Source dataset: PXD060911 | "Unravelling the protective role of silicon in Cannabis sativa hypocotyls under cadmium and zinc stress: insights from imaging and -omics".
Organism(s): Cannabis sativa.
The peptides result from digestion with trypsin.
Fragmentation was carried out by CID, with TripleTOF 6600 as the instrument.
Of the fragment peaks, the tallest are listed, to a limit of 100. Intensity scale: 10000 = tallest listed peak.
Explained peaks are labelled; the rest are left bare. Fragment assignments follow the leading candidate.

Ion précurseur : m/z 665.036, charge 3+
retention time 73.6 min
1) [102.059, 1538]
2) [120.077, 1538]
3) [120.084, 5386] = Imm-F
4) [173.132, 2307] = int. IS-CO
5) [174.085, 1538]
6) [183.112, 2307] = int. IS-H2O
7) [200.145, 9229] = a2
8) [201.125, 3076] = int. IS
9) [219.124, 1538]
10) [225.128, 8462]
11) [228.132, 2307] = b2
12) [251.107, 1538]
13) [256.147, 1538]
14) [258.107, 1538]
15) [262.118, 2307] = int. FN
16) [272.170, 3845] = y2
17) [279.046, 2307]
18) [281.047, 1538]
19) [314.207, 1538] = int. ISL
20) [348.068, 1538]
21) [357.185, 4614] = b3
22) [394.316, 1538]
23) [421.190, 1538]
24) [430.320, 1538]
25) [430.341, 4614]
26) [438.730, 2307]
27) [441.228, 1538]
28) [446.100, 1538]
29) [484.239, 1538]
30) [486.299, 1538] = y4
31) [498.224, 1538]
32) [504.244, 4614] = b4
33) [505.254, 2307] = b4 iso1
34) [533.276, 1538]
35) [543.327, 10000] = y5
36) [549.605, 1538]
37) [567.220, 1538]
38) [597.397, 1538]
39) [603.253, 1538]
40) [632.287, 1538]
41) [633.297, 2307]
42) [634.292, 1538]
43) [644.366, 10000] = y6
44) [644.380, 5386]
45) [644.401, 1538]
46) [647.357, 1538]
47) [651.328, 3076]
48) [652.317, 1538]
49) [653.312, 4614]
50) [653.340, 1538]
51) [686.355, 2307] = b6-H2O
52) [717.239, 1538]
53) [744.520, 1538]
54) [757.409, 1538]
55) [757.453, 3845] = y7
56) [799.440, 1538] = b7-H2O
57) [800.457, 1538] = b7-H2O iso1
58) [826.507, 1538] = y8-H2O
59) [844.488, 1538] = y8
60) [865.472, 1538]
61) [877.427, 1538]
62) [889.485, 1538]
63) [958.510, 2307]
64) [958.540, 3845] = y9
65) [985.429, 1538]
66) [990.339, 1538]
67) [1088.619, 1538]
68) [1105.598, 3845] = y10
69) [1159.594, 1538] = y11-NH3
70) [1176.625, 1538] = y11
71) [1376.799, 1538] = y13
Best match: NLEFISLAFNSLTGTIPR
Conf.: 99%
PTMs: none
Theoretical neutral mass: 1992.0680 Da
Share of listed intensity explained: 50%
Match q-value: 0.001
Observed mass: 1992.086 Da
Order taken from the database: N1-L2, S6-L7, T15-I16, P17-R18